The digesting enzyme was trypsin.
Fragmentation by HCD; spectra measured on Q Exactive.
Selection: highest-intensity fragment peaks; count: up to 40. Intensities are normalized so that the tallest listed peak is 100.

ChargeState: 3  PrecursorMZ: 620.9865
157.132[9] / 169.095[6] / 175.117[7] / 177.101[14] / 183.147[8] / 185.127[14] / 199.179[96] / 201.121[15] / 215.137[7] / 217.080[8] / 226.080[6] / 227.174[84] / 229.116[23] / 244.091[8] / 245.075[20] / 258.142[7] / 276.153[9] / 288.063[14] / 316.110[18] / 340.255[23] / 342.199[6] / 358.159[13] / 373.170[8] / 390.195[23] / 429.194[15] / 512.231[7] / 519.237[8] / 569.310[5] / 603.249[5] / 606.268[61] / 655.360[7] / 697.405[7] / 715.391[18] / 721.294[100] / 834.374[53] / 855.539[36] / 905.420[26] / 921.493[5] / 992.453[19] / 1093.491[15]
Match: ILLLDEATSALDSENEK
ID confidence: confident
Competing matches: none in contention
Modifications: none; Calculated mass: 1859.9364 Da; Precursor mass error: +0.7 ppm; Intensity explained: 83%; Bond coverage: 12 of 16; Stretches of unproven order: L4-E6, E16-K17
What each peak is: y6 (721.29); a2 (199.18); b2 (227.17); y5 (606.27); y7 (834.37); y8 (905.42); b3 (340.26); y3 (390.20); int(LD) (229.12); int(DE) (245.08); y9 (992.45); int(DEA) (316.11); y10 (1093.49); int(LDEA) (429.19); int(LD-28) (201.12); int(AL) (185.13); int(LDE) (358.16); int(AL-28) (157.13); y2 (276.15); y4 (519.24); int(SE) (217.08); int(EN) (244.09); y3-17 (373.17); b6 (697.41); y2-18 (258.14); int(LLD) (342.20); int(EN-18) (226.08)